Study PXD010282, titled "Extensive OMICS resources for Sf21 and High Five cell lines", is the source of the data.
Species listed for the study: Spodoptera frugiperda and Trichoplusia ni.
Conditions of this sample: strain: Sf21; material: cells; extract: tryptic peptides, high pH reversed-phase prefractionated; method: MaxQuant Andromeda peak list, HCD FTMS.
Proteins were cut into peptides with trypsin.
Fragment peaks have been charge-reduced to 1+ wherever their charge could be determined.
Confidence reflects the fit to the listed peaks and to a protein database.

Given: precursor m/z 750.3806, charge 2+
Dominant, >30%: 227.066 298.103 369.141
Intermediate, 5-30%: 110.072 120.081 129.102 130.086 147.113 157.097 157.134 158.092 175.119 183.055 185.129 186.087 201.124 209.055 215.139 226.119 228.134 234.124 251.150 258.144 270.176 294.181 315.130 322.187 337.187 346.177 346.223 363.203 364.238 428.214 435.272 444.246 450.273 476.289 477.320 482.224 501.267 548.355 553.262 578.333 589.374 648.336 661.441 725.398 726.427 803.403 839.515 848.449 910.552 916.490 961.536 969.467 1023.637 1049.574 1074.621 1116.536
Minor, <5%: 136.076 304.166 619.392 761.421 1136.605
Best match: GVINFEDFGALW[Trp->Kynurenin]K (90%)
Modifications: oxidation to kynurenine on W12
Monoisotopic mass: 1498.7456 Da
Explained intensity: 18%
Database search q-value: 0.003
Precursor neutral mass: 1498.747 Da
Fragment ions:
120.081 → immonium F
129.102 → a2
130.086 → y1-NH3
147.113 → y1
157.097 → b2
337.187 → y2
363.203 → y6^2
450.273 → y3
578.333 → y5
725.398 → y6
969.467 → y8
1116.536 → y9